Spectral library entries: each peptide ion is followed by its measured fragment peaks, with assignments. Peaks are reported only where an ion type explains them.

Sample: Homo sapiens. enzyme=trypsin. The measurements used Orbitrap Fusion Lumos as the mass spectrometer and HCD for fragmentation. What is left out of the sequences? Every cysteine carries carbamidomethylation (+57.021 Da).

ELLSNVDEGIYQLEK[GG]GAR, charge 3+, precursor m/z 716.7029
175.119 15 y1
215.139 58 a2
225.123 19 b2-H2O
243.134 42 b2
302.098 10 DEG internal
303.178 23 y3
315.168 7 LSN internal
338.208 11 b3-H2O
539.789 10 y8++
545.317 24 y4
674.356 44 y5
746.875 12 y12++
787.443 55 y6
796.412 20 y13++
853.430 19 y14++
896.951 16 y15++
915.500 46 y7
1078.565 100 y8
1248.667 33 y10
1492.741 23 y12
Estimated confidence: secure

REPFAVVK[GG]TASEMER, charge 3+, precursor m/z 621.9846
175.118 10 y1
435.203 8 y3
530.271 11 b4
533.250 18 y8++
601.310 49 b5
651.273 36 y5
672.379 24 a6
700.378 72 b6
722.313 49 y6
771.447 30 a7
799.447 64 b7
823.362 100 y7
1065.502 41 y8
1164.558 17 y9
Estimated confidence: secure